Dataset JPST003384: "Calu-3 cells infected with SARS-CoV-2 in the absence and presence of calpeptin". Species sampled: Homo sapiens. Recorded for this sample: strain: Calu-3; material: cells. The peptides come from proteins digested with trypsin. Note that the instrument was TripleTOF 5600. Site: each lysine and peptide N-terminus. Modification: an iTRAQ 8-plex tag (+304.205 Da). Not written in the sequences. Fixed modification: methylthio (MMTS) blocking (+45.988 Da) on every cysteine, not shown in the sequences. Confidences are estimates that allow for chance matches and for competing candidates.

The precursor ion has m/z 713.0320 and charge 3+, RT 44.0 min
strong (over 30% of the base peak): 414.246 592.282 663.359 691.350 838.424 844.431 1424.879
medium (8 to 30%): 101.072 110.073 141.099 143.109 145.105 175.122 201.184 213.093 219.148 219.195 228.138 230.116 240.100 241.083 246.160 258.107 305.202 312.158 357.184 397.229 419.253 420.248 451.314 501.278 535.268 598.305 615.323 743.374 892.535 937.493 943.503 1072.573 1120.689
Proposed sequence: DDGVFVQEVTQNSPAAR
Confidence: 99%
PTMs: only the fixed ones; Precursor error: -0.6 ppm; Matched intensity: 65%; Cleavages seen: 13 of 16; Source protein: Neuroblast differentiation-associated protein AHNAK (AHNAK, Q09666); Residues: 29-45; Species: Homo sapiens; Measured neutral mass: 2136.074 Da
Ion assignments: 838.42 (b_5), 691.35 (b_4), 844.43 (y_8), 663.36 (a_4), 592.28 (b_3), 414.25 (y_4), 535.27 (b_2), 615.32 (y_6), 943.50 (y_9), 937.49 (b_6), 230.12 (internal-TQ), 501.28 (y_5), 175.12 (y_1), 258.11 (internal-QE), 743.37 (y_7), 598.31 (y_6-NH3), 246.16 (y_2), 240.10 (internal-QE-H2O), 101.07 (immonium Q)